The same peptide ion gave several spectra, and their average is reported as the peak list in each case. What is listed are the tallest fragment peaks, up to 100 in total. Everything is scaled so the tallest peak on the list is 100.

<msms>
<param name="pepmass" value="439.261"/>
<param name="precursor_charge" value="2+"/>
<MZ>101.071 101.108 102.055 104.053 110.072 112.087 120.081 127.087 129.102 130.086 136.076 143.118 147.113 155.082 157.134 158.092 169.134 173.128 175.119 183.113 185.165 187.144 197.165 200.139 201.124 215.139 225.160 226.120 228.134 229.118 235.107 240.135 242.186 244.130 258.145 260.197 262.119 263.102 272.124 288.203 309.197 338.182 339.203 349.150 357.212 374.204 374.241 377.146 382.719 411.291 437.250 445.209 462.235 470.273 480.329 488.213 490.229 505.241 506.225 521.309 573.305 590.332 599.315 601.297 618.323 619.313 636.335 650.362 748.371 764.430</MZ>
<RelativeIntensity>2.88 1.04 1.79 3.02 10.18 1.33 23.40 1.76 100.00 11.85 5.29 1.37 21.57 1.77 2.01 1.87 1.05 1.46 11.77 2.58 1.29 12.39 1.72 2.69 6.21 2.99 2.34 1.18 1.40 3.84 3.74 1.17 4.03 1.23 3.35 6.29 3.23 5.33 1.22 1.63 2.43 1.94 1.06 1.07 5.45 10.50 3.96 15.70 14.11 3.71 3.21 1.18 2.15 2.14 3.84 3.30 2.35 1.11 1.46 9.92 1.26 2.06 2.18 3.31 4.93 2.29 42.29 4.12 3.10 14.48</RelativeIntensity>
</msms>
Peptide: LKDFNIK
Probability correct: 0.99
Could also be: none
Formula: C41H68N10O11
Order taken from the database: none
Identified fragments: 101.108: imm. K, 120.081: imm. F, 129.102: y1-18, 130.086: y1-17, 147.113: y1, 200.139: internal-NI-28, 225.160: b2-17, 228.134: internal-NI, 235.107: internal-DF-28, 242.186: b2, 244.130: b4-17^2, 260.197: y2, 262.119: internal-FN, 263.102: internal-DF, 339.203: b3-18, 357.212: b3, 374.204: y6-17^2, 374.241: y3, 377.146: internal-DFN, 382.719: y6^2, 490.229: internal-DFNI, 505.241: internal-KDFN, 521.309: y4, 590.332: a5, 601.297: b5-17, 618.323: b5, 619.313: y5-17, 636.335: y5, 764.430: y6

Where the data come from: The sample analysed here came from Escherichia coli. Peptides were fragmented with HCD.